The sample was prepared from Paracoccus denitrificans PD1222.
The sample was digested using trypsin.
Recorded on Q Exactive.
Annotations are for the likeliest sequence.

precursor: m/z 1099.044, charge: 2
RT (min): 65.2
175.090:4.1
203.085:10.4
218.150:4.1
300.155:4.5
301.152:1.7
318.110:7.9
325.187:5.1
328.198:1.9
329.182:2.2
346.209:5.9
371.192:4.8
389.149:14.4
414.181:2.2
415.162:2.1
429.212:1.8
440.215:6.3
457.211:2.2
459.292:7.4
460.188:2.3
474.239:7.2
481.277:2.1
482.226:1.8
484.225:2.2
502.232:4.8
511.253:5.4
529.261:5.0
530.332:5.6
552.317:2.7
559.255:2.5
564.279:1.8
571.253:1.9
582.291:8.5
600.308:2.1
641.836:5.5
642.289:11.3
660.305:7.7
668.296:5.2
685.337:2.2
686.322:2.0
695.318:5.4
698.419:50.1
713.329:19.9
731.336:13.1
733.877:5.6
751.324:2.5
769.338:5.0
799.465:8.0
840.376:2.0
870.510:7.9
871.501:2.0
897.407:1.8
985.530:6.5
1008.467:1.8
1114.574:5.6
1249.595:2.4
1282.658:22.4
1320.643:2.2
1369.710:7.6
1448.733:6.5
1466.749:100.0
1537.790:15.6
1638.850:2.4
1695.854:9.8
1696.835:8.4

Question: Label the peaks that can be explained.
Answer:
a2	175.090
b2	203.085
y2	218.150
internal ADL	300.155
internal MAD	318.110
y3-18	328.198
y3-17	329.182
y3	346.209
b4	389.149
y4	459.292
a5	474.239
internal PAALQ	481.277
internal PSPAE	482.226
b5-18	484.225
b5	502.232
y5	530.332
internal PAALQA	552.317
b6	559.255
y13^2	641.836
b7-18	642.289
b7	660.305
y7	698.419
b8-18	713.329
b8	731.336
y15^2	733.877
y8	799.465
y9	870.510
b10-18	897.407
y10	985.530
y11	1114.574
y13	1282.658
y15-18	1448.733
y15	1466.749
y16	1537.790
y18	1695.854

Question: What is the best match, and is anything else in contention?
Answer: {"AMADLGTAPSPAEDATPAALQAK": 0.99}

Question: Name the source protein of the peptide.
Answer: Uncharacterized protein UPF0065 (Pden_4404, A1BAC4), residues 282 to 304.